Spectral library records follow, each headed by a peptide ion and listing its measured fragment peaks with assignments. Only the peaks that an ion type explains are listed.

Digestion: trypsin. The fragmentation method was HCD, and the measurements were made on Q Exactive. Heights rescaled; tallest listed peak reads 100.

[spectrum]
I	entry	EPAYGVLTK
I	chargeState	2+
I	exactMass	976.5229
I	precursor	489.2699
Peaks
70.065 → 38 imm(P)
72.081 → 11 imm(V)
74.060 → 4 imm(T)
84.044 → 6 imm(E-H2O)
84.081 → 11 imm(K-NH3)
86.096 → 23 imm(L/I)
101.107 → 2 imm(K)
102.055 → 3 a1
129.102 → 16 y1-H2O
130.086 → 13 y1-NH3
136.076 → 100 imm(Y)
141.102 → 4 internal-PA-CO
147.113 → 30 y1
157.097 → 3 internal-GV
169.097 → 4 internal-PA
187.142 → 2 internal-LT-CO
199.108 → 4 a2
207.113 → 45 internal-AY-CO
209.092 → 60 b2-H2O
215.139 → 6 internal-LT
221.091 → 4 internal-YG
230.150 → 9 y2-H2O
235.107 → 7 internal-AY
248.160 → 45 y2
270.181 → 7 internal-GVL
292.129 → 8 internal-AYG
320.161 → 5 internal-YGV
340.700 → 3 y6++
343.235 → 4 y3-H2O
361.244 → 33 y3
371.227 → 7 internal-GVLT
391.195 → 3 internal-AYGV
424.747 → 6 y8++
443.192 → 8 b4-H2O
460.313 → 8 y4
499.325 → 4 y5-H2O
500.214 → 15 b5-H2O
517.334 → 83 y5
662.387 → 2 y6-H2O
680.397 → 26 y6
751.433 → 27 y7
Chance of being right: 0.99